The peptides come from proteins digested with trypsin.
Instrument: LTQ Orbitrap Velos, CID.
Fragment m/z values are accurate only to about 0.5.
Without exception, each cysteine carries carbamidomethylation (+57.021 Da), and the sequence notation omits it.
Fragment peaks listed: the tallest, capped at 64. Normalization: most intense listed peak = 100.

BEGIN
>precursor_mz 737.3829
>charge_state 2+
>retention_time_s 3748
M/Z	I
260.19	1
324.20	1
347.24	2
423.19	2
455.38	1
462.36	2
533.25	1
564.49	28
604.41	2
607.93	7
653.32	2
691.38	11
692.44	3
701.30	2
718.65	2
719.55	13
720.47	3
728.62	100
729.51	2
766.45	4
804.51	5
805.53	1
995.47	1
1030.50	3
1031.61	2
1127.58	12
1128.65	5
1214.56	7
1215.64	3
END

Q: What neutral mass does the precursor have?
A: The m/z less the proton mass (1.00728), all multiplied by 2, is 1472.751 Da.

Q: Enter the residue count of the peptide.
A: Number of residues: 14.

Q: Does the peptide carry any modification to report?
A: No.

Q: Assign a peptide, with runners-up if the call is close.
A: QMSPPEISAATLTK
Match probability: 99%

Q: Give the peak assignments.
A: 462.36 -> y4 | 533.25 -> y5 | 604.41 -> y6 | 691.38 -> y7 | 804.51 -> y8 | 1030.50 -> y10 | 1127.58 -> y11 | 564.49 -> y11++ | 1214.56 -> y12 | 607.93 -> y12++ | 653.32 -> b6-NH3 | 766.45 -> b7-NH3 | 995.47 -> b10-NH3 | 728.62 -> precursor-H2O++ | 692.44 -> y7 isotope | 805.53 -> y8 isotope | 1031.61 -> y10 isotope | 1128.65 -> y11 isotope | 1215.64 -> y12 isotope